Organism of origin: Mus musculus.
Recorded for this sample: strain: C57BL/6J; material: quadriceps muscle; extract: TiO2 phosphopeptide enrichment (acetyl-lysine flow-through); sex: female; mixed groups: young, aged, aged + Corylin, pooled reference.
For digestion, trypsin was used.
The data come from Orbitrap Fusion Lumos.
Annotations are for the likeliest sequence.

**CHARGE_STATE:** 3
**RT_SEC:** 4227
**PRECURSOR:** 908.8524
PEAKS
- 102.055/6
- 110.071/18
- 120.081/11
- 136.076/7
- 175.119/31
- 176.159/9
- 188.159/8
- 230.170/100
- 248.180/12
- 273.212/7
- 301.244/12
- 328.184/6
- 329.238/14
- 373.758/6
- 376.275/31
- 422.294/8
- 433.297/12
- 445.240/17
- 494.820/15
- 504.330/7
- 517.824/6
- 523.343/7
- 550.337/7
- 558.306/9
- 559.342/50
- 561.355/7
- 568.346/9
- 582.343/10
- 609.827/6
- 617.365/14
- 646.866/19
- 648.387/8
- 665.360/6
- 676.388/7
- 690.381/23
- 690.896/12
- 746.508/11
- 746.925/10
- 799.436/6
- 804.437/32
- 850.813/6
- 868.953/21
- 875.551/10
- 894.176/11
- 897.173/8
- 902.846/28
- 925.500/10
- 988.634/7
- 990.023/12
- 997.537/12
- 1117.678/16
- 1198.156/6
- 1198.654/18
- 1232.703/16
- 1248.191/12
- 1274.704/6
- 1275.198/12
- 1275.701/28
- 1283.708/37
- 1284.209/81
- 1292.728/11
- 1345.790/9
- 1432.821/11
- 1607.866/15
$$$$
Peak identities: y1 175.12; y4 746.51; y4 2+ 373.76; y5 875.55; y6 988.63; y6 2+ 494.82; y7 1117.68; y7 2+ 559.34; y8 1232.70; y9 1345.79; y10 1432.82; y16 2+ 1198.65; y16 3+ 799.44; b1 329.24; b5 2+ 517.82; b6 2+ 582.34; b7 1292.73; b7 2+ 646.87; b8 2+ 690.38; b9 2+ 746.93; b10 1607.87; b10 2+ 804.44; b11 2+ 868.95; b12 2+ 925.50; b13 2+ 990.02; y7-H2O 2+ 550.34; b7-H2O 1274.70; a1 301.24; precursor-H2O 3+ 902.85; imm(E) 102.06; imm(Y) 136.08; tag ion 230.17
Proposed peptide: (+229.16)-VK(+229.16)NAYEESLDQ(+0.98)LETLK(+229.16)R [99%]
Modified residues: a TMT 6/10/11-plex tag on the N-terminus, a TMT 6/10/11-plex tag on K2, deamidation on Q11 and a TMT 6/10/11-plex tag on K16; Monoisotopic mass: 2723.5314 Da; Matched intensity: 56%; Cleavages seen: 11 of 16; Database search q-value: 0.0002; Neutral mass: 2723.535 Da; Stretches of unproven order: K2-Y5, T14-K16